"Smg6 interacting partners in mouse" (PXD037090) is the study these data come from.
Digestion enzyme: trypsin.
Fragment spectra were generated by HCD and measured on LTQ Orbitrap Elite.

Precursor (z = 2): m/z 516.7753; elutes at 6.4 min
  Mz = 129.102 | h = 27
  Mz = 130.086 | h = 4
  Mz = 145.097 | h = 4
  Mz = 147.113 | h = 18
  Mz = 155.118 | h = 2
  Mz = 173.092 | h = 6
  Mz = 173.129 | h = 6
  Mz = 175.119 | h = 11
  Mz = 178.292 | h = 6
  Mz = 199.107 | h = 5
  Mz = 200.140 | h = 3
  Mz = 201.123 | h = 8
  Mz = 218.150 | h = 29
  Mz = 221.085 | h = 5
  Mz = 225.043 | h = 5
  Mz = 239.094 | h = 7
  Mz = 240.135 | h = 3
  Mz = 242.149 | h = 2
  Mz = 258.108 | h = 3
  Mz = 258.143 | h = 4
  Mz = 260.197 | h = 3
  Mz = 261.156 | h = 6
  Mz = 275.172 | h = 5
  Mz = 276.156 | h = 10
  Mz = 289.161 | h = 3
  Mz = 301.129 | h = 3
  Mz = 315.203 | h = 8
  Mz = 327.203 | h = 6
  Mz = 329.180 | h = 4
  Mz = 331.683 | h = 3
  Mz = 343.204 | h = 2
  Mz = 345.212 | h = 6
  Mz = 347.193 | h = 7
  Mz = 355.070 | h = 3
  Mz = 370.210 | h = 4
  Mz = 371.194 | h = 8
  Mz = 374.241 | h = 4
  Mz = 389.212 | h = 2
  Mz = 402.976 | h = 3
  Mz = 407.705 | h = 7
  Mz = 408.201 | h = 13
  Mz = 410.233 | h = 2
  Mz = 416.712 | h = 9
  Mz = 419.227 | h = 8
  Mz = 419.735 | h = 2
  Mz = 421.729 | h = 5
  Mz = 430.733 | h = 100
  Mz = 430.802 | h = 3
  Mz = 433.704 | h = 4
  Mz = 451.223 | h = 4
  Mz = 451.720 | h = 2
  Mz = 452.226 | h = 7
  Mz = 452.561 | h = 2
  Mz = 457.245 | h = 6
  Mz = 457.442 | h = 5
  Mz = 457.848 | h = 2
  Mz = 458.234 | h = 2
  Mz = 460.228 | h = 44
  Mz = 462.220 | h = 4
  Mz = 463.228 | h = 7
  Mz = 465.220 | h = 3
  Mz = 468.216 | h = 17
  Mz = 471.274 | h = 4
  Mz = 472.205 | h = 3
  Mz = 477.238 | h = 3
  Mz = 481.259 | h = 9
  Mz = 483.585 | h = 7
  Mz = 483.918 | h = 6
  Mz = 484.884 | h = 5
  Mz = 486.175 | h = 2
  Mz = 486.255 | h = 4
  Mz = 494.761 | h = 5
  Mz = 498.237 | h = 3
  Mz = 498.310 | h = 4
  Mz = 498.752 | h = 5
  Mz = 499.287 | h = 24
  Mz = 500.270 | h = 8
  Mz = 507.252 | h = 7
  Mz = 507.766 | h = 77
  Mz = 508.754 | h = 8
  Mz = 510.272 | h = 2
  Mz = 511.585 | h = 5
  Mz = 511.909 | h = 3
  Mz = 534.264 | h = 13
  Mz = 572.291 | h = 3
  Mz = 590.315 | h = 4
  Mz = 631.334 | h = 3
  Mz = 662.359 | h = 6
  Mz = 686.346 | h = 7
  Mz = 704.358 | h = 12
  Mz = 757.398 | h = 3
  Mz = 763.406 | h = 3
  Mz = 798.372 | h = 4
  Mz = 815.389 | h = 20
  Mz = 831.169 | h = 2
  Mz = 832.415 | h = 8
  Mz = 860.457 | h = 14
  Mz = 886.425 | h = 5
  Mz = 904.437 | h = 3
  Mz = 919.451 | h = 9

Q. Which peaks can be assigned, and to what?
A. {"175.119": "y1", "463.228": "y5", "534.264": "y6", "662.359": "y7", "331.683": "y7++", "763.406": "y8", "860.457": "y9", "430.733": "y9++", "481.259": "y10++", "173.092": "b2", "371.194": "b4", "499.287": "b5", "329.180": "b7++", "421.729": "y9-H2O++", "145.097": "a2", "242.149": "a3", "507.766": "precursor-H2O++", "327.203": "int(PTK)"}

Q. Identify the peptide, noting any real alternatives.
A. ATPTKASGSGR - 99%

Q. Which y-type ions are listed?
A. y1, y5, y6, y7, y8, y9 and y10.

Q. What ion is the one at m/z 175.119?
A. At m/z 175.119 the ion is y1, which denotes the last residue (R), charge 1+.